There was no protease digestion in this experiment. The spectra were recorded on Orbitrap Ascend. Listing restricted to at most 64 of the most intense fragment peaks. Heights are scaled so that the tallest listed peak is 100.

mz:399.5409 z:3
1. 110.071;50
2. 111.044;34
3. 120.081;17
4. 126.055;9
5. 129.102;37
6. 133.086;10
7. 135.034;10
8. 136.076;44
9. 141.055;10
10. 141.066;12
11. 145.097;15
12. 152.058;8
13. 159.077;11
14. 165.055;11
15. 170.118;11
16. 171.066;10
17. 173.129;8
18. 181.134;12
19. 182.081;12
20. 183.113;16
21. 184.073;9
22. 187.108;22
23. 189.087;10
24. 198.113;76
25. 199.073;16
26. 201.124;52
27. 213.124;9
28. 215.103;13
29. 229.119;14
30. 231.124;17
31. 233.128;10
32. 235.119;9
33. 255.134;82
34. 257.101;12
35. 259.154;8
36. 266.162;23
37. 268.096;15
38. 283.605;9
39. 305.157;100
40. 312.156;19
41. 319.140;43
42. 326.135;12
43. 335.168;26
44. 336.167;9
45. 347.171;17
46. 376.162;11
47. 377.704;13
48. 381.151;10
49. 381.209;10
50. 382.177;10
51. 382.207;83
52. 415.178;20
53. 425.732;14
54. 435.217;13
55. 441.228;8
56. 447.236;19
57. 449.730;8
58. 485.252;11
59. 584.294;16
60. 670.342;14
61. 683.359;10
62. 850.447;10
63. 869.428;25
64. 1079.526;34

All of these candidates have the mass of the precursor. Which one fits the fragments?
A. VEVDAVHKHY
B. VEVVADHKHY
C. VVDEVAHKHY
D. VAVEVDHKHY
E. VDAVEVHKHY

VEVDAVHKHY, candidate A. Matched b and y ions stand at 9 for A, 7 for B, 5 for C, 4 for D and 6 for E.

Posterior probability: 0.99
Matched peaks:
ion	m/z
y(1)	182.081
y(2)	319.140
y(3)	447.236
y(4)	584.294
y(5)	683.359
y(6)++	377.704
y(7)	869.428
y(7)++	435.217
b(2)	229.119
y(9)-H2O	1079.526
a(2)	201.124
Imm-H	110.071
Imm-Y	136.076